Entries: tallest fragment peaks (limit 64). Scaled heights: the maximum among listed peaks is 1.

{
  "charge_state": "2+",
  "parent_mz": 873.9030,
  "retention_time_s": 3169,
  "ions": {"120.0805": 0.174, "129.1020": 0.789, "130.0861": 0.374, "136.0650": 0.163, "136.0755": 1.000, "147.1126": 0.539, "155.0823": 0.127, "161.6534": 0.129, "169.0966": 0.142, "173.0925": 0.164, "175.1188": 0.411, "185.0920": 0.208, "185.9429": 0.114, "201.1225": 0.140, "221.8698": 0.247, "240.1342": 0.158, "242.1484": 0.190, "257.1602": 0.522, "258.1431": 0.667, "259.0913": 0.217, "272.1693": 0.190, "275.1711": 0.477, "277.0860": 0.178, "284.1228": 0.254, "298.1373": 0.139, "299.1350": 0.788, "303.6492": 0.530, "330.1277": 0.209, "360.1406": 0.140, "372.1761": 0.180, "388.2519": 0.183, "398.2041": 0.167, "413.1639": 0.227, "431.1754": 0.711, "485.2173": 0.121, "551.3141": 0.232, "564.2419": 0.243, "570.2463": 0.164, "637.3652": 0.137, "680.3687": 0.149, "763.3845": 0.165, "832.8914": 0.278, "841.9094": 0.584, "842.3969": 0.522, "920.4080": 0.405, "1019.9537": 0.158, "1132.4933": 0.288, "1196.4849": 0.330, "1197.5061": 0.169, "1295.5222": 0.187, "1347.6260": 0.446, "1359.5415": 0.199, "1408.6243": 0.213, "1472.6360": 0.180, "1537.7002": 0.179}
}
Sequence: ERYDNLEM[Oxidation]EYLQK
Posterior probability: 99%
Modifications: oxidation on M8
Elemental formula: C75H115N19O27S
Monoisotopic mass: 1745.7931 Da
Precursor mass error: -0.9 ppm
Intensity explained: 41%
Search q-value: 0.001
Protein: Nuclear pore complex protein Nup133 (NUP133, Q8WUM0)
Taxon: Homo sapiens
Peak identities: 136.0755 Imm-Y, 129.1020 y1-H2O, 258.1431 y2-NH3, 147.1126 y1, 257.1602 y2-H2O, 275.1711 y2, 920.4080 b7, 130.0861 y1-NH3, 1196.4849 b9, 1132.4933 b9-CH4SO, 564.2419 b4, 551.3141 y4, 1359.5415 b10, 388.2519 y3, 1472.6360 b11, 680.3687 y5

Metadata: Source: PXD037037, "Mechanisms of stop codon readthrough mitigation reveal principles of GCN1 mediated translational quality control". The study's record names Caenorhabditis elegans and Homo sapiens. Proteolysis was carried out with trypsin. Peptides were fragmented with HCD and the spectra were recorded on Q Exactive HF.